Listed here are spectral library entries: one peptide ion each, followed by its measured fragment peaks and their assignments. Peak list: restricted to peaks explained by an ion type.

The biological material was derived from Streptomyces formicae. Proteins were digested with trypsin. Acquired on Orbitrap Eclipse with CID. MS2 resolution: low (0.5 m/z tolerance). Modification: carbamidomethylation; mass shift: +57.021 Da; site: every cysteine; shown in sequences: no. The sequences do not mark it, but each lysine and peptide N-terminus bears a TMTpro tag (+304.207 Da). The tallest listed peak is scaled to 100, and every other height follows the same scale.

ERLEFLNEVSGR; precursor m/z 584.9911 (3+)
295.69 15.1% (b2++)
416.73 53.2% (b4++)
418.27 66.2% (y4)
490.30 13.3% (b5++)
546.81 16.1% (b6++)
547.35 19.6% (y5)
579.13 53.7% (prec-H2O+++)
603.83 14.0% (b7++)
660.45 21.2% (y11++)
661.33 43.3% (y6)
668.37 100.0% (b8++)
717.89 33.4% (b9++)
761.35 21.6% (b10++)
774.46 21.8% (y7)
789.86 30.1% (b11++)
815.45 29.6% (b4-NH3)
921.53 41.4% (y8)
Reliability: 99%

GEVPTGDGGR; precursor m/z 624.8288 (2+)
289.12 58.5% (y3)
435.18 13.3% (y9-H2O++)
491.24 18.2% (b2)
572.22 15.4% (b3-H2O)
615.99 61.8% (prec-H2O++)
659.28 15.9% (y7)
758.36 22.6% (y8)
960.49 100.0% (b7)
961.46 12.2% (b7 M+1)
1017.51 5.4% (b8)
1074.57 8.0% (b9)
Reliability: 98%